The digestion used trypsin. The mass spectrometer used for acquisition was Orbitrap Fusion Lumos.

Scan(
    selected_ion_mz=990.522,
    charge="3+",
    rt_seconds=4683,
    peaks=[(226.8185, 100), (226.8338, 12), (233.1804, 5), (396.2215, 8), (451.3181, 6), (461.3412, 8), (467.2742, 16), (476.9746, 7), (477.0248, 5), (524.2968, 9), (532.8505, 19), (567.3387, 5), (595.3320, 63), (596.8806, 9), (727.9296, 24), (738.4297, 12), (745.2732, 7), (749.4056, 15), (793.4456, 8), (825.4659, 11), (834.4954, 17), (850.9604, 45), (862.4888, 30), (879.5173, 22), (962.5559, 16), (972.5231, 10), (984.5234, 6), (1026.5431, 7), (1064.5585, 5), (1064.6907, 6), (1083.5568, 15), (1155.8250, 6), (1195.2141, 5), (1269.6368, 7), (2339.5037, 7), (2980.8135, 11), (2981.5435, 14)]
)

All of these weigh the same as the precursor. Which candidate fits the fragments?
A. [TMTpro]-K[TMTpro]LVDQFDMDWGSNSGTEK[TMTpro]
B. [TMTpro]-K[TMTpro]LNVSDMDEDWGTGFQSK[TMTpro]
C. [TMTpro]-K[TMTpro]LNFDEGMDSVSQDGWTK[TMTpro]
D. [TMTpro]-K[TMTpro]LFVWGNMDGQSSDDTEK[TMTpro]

Selected: A, [TMTpro]-K[TMTpro]LVDQFDMDWGSNSGTEK[TMTpro]. In terms of matched b and y ions, the counts are 13 for A, 1 for B, 1 for C and 1 for D.

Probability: 99%
Peak labels: {"y1": 451.3181, "y4": 738.4297, "y5": 825.4659, "y7": 1026.5431, "y8": 1083.5568, "y9": 1269.6368, "b4": 1064.6907, "b4(2+)": 532.8505, "b5(2+)": 596.8806, "b7(2+)": 727.9296, "b8(2+)": 793.4456, "b9(2+)": 850.9604, "b11(2+)": 972.5231, "precursor-18(3+)": 984.5234}